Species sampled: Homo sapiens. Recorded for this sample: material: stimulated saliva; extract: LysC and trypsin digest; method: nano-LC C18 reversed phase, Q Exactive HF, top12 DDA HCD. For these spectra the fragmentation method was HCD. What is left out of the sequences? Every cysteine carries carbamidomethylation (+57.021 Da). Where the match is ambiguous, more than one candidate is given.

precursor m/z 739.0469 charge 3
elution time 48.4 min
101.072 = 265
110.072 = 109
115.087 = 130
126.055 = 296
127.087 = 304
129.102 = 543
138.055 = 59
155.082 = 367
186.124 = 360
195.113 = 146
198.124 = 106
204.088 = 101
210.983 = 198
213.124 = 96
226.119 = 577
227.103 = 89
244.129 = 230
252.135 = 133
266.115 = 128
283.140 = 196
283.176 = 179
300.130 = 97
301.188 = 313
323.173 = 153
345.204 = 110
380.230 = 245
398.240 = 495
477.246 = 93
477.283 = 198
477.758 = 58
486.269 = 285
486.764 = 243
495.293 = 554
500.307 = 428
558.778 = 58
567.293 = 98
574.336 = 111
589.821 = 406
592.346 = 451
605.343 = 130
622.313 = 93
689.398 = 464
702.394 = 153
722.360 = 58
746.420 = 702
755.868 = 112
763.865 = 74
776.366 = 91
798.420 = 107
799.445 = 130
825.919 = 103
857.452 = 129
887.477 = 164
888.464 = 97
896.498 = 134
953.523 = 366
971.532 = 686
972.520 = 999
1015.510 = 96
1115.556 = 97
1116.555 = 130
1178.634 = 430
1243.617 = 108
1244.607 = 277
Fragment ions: 301.188 y3 +PGK | 398.240 y4 +P | 495.293 y5 +P | 592.346 y6 +P | 689.398 y7 +P | 345.204 y7^2 | 746.420 y8 +G | 971.532 y10 +PQ | 486.269 y10^2 | 825.919 y17^2 | 1015.510 y21^2 | 186.124 b2 +GK | 283.176 b3 +P | 887.477 b9 | 1116.555 b12 +GGN(+0.98) | 558.778 b12^2 | 1244.607 b13 +Q | 763.865 b16^2 +PQG | 129.102 y1-H2O | 380.230 y4-H2O | 857.452 y9-NH3 | 477.758 y10-NH3^2 | 226.119 b5-NH3^2 | 323.173 b7-NH3^2 | 127.087 internal-GP-CO | 155.082 internal-GP | 195.113 internal-PP | 252.135 internal-GPP | 283.140 internal-PQG | 477.246 internal-PQGPP | 101.072 imm Q
ID: GKPQGPPPQGGN(+0.98)QPQGPPPPPGK
Match probability: 75%
Runners-up: GKPQGPPPQ(+0.98)GGNQPQGPPPPPGK (10%); GKPQGPPPQGGNQ(+0.98)PQGPPPPPGK (10%)
Neutral mass: 2214.119 Da